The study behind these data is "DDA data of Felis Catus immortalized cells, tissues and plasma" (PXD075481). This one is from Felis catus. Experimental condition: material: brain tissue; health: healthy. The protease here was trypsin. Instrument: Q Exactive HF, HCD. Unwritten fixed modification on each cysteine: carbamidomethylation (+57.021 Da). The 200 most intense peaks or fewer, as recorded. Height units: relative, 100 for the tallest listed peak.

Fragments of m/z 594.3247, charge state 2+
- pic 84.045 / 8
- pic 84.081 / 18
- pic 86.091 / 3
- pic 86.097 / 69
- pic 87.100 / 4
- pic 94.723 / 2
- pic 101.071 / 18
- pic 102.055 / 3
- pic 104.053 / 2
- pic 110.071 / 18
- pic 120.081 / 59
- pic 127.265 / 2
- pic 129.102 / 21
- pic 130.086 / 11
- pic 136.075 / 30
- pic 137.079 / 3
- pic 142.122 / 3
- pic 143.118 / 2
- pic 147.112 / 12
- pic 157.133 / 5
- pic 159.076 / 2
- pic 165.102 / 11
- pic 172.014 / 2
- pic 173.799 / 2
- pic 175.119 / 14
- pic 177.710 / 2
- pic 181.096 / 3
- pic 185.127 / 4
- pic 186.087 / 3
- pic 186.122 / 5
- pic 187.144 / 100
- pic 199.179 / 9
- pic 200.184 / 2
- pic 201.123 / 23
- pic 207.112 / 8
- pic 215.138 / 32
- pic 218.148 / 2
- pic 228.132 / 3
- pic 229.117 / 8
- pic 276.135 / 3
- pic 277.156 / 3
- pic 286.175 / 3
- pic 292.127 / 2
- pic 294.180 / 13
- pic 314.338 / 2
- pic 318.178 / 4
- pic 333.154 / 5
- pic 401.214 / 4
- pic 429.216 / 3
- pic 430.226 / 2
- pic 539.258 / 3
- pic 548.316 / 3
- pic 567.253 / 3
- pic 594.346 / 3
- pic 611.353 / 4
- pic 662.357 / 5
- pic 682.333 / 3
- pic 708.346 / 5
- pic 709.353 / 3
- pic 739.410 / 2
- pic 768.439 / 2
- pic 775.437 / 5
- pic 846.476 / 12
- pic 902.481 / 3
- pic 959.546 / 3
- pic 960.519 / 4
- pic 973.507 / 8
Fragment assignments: a2 (187.144) | Imm-L/I (86.097) | Imm-F (120.081) | b2 (215.138) | Imm-Y (136.075) | y1-H2O (129.102) | Imm-K-NH3 (84.081) | Imm-Q (101.071) | y2 (294.180) | y1 (147.112) | y1-NH3 (130.086) | y8 (973.507) | Imm-Q-NH3 (84.045) | internal LA-CO (157.133) | internal QGF (333.154) | Imm-L/I 13C (87.100) | internal GFI (318.178) | y5 (611.353) | internal LA (185.127) | y2-NH3 (277.156) | internal QG (186.087) | y7 (902.481) | b3 (286.175) | Imm-Y 13C (137.079) | y6 (739.410) | internal YQ (292.127)
Peptide matches:
1. TLAYQGFIFK (very strong, 99%)
Molecular formula: C59H86N12O14 | Mass error: -3.2 ppm | Bonds covered: 6 of 9 | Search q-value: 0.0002 | From protein: Exonuclease domain-containing protein (ERI3, A0ABI7ZPC0) | Protein positions: 447-456 | Observed mass: 1186.635 Da | Order not shown by the fragments: T1-L2, G6-I8